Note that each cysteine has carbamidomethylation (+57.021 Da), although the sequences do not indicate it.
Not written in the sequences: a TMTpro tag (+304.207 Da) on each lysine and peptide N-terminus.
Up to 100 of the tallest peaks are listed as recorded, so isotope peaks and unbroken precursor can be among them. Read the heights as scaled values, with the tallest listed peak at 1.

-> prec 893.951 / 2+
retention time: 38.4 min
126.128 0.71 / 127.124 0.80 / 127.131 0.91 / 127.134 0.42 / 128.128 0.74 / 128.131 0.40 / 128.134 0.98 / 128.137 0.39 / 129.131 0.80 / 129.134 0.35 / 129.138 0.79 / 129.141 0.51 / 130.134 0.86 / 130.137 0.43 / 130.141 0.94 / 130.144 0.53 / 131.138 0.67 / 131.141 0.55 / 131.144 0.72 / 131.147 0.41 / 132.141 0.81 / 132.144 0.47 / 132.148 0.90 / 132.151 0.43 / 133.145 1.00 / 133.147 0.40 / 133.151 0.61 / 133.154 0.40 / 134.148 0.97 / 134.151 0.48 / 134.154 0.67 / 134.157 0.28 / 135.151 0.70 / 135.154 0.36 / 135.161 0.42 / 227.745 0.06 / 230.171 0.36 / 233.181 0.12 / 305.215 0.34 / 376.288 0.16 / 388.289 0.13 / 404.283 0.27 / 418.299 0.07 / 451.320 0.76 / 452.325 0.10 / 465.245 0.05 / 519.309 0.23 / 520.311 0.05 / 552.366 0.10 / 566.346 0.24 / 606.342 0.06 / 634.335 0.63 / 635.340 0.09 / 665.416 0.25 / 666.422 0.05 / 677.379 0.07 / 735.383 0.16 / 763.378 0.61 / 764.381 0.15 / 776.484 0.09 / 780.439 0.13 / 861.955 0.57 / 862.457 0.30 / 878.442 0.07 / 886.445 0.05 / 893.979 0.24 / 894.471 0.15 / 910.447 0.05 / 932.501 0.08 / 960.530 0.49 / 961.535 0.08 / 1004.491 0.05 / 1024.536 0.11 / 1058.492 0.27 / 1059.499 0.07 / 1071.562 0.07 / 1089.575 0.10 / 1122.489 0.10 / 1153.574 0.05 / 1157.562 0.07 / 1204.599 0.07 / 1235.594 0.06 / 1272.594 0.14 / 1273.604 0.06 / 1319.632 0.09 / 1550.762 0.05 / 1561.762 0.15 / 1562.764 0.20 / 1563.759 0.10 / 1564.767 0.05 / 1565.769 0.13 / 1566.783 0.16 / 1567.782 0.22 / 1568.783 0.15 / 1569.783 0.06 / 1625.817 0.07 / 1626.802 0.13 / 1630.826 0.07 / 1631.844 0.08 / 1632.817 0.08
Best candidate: VDDEPM(ox)DVDK
Probability: 99%
Lower-ranked matches: n/a
Modified residues: oxidation on M6 | Elemental formula: C63[13C]14H125N13[15N]4O28S | Intensity explained: 89% | Protein: Protein Red (IK, Q13123) | Measured neutral mass: 1785.887 Da
Fragment annotation: reporter ion = 133.145 | reporter ion = 128.134 | reporter ion = 134.148 | reporter ion = 130.141 | reporter ion = 127.131 | reporter ion = 132.148 | reporter ion = 130.134 | reporter ion = 132.141 | reporter ion = 129.131 | reporter ion = 127.124 | reporter ion = 129.138 | y1 = 451.320 | reporter ion = 128.128 | reporter ion = 131.144 | reporter ion = 126.128 | reporter ion = 135.151 | reporter ion = 131.138 | reporter ion = 134.154 | b3 = 634.335 | reporter ion = 133.151 | b4 = 763.378 | precursor-CH4SO^2+ = 861.955 | reporter ion = 131.141 | reporter ion = 130.144 | reporter ion = 129.141 | y6-CH4SO = 960.530 | reporter ion = 134.151 | reporter ion = 132.144 | reporter ion = 130.137 | reporter ion = 132.151 | reporter ion = 127.134 | reporter ion = 135.161 | reporter ion = 131.147 | reporter ion = 133.154 | reporter ion = 133.147 | reporter ion = 128.131 | reporter ion = 128.137 | reporter ion = 135.154 | reporter ion = 129.134 | intact tag = 305.215 | precursor-CH4SO^2+ isotope = 862.457 | reporter ion = 134.157 | b1 = 404.283 | b7-CH4SO = 1058.492 | y3 = 665.416 | y2 = 566.346 | b2 = 519.309 | a4 = 735.383 | a1 = 376.288 | b4 isotope = 764.381 | b9-CH4SO = 1272.594 | y4 = 780.439 | y6 = 1024.536 | y1 isotope = 452.325 | y7-CH4SO = 1089.575 | b7 = 1122.489 | b3 isotope = 635.340 | y9-CH4SO = 1319.632 | y6-CH4SO isotope = 961.535 | b7-CH4SO isotope = 1059.499 | b8-CH4SO = 1157.562 | y8-CH4SO = 1204.599 | b9-CH4SO isotope = 1273.604 | a3 = 606.342 | y5-NH3 = 910.447 | y3 isotope = 666.422 | b2 isotope = 520.311 | y7 = 1153.574

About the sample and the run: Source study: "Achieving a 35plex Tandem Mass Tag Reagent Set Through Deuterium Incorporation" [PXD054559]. Sample origin: Homo sapiens. The sample: material: cells. The sample was digested using trypsin. Fragmentation was done with HCD.